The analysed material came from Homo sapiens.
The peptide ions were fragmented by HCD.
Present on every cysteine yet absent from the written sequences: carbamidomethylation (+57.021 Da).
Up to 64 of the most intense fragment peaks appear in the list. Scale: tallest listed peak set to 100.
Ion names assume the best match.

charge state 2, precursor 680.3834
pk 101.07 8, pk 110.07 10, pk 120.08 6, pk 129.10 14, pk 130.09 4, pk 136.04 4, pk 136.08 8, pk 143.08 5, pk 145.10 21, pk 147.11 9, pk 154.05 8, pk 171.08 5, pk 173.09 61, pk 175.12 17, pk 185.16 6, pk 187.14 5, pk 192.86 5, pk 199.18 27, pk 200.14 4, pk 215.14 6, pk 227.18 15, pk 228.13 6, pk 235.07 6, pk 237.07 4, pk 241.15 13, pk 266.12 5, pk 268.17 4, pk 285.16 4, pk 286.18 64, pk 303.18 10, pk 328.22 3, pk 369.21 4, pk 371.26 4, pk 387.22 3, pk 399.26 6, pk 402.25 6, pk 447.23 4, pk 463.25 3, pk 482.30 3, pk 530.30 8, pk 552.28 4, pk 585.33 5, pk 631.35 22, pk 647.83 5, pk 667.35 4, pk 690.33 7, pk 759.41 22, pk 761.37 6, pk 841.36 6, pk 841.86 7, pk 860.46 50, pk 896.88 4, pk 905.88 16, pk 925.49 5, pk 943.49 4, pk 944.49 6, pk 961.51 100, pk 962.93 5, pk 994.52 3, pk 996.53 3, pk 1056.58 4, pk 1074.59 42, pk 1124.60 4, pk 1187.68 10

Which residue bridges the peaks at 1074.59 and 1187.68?
The peaks are 113.09 apart, matching leucine or isoleucine (L/I) with residue mass 113.08.

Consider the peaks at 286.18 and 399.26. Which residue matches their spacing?
Measured gap 113.08 versus residue mass 113.08: a match to leucine or isoleucine (L/I).

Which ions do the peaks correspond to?
175.12 y1 +R, 303.18 y2 +Q, 402.25 y3 +V, 530.30 y4 +Q, 631.35 y5 +T, 759.41 y6 +Q, 860.46 y7 +T, 961.51 y8 +T, 1074.59 y9 +L, 1187.68 y10 +L, 173.09 b2 +TA, 286.18 b3 +L, 399.26 b4 +L, 943.49 y8-H2O, 944.49 y8-NH3, 1056.58 y9-H2O, 585.33 y10-H2O++, 268.17 b3-H2O, 482.30 b5-H2O, 145.10 a2, 371.26 a4, 187.14 internal-LT-CO, 199.18 internal-LL-CO, 200.14 internal-QV-CO, 215.14 internal-LT, 227.18 internal-LL, 228.13 internal-QV, 328.22 internal-LLT, 101.07 imm(Q)

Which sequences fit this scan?
TALLTTQTQVQR
Estimated probability: 99%
Next best: none

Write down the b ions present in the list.
b2, b3 and b4.